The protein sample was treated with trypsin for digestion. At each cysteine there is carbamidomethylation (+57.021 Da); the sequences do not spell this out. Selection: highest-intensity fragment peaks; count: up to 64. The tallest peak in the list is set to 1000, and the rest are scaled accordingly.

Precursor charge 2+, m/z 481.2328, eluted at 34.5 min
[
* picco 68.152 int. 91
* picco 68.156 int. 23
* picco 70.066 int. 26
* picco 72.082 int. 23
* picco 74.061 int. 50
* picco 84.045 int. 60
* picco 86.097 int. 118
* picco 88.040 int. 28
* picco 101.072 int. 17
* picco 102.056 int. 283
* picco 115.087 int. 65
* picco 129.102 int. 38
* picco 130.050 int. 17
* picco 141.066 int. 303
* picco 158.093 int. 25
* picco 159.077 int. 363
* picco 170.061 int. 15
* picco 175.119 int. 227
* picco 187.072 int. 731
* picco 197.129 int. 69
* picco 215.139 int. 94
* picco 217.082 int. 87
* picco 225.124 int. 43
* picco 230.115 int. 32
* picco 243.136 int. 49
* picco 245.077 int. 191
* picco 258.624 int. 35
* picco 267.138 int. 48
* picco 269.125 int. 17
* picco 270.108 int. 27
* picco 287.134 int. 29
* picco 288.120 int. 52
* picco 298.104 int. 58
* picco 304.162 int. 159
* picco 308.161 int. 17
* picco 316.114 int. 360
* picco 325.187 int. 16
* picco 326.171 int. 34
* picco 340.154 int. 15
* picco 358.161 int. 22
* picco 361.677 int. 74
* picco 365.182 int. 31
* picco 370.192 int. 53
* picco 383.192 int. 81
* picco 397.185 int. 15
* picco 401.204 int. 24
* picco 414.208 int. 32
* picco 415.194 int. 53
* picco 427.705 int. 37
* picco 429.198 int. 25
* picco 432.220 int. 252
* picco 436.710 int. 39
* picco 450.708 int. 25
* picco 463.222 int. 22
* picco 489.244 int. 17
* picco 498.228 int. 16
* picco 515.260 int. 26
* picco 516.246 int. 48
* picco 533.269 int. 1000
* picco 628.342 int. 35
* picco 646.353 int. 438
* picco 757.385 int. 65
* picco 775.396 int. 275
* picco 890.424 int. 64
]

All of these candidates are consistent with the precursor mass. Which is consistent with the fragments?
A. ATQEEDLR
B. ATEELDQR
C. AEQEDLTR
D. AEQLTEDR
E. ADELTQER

ADELTQER, labeled E. Ion types: b and y; matched: 2 for A, 2 for B, 2 for C, 2 for D and 11 for E.

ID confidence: 0.99
Fragment annotation: y1 = 175.119; y2 = 304.162; y3 = 432.220; y4 = 533.269; y4^2 = 267.138; y5 = 646.353; y6 = 775.396; y7 = 890.424; b2 = 187.072; b3 = 316.114; b4 = 429.198; y1-17 = 158.093; y2-17 = 287.134; y3-18 = 414.208; y3-17 = 415.194; y4-18 = 515.260; y4-17 = 516.246; y4-17^2 = 258.624; y5-18 = 628.342; y6-18 = 757.385; y7-18^2 = 436.710; b3-18 = 298.104; a2 = 159.077; a3 = 288.120; a4 = 401.204; internal LT-18 = 197.129; internal LT = 215.139; internal DE-28 = 217.082; internal EL-18 = 225.124; internal TQ = 230.115; internal EL = 243.136; internal DE = 245.077; internal DEL-18 = 340.154; internal DEL = 358.161; immonium T = 74.061; immonium E-18 = 84.045; immonium L/I = 86.097; immonium D = 88.040; immonium Q = 101.072; immonium E = 102.056